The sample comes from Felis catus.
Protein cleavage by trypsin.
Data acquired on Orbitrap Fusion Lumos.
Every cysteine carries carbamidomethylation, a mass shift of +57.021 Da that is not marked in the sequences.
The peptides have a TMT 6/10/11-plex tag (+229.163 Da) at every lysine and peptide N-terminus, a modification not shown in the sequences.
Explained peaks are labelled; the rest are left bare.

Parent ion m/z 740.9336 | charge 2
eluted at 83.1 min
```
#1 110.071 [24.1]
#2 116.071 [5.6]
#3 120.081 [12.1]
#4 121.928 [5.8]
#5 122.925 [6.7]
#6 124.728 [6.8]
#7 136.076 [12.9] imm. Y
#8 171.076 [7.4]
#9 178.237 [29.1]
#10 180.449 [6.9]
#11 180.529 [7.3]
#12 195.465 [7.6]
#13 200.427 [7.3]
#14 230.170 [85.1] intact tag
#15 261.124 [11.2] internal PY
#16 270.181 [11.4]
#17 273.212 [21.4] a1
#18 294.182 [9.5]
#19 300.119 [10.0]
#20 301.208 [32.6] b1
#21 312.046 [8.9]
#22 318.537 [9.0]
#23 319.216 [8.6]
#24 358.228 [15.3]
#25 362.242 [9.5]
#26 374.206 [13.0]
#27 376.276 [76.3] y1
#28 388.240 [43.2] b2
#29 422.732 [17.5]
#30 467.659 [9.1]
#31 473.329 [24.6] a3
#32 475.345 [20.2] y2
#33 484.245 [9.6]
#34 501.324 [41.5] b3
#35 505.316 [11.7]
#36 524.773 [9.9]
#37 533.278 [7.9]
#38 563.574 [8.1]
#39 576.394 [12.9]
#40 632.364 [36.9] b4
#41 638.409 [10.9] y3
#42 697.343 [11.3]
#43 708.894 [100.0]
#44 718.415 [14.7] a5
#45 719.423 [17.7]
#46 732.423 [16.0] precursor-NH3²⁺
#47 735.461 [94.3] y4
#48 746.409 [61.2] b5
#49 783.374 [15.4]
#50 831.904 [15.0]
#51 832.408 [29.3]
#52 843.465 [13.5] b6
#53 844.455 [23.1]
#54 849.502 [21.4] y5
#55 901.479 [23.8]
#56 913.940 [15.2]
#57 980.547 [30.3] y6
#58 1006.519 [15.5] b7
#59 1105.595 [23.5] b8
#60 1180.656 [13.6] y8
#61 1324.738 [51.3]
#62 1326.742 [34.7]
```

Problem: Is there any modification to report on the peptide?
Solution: No, there is none to report.

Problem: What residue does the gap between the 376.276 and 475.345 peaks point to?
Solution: The gap comes to 99.069. The residue that fits is valine (V), residue mass 99.068.

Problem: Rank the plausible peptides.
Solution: ASIMNPYVK
Certainty: secure

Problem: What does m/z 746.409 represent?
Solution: Ion b5 is the peak at m/z 746.409: the first 5 residues (ASIMN), charge 1+.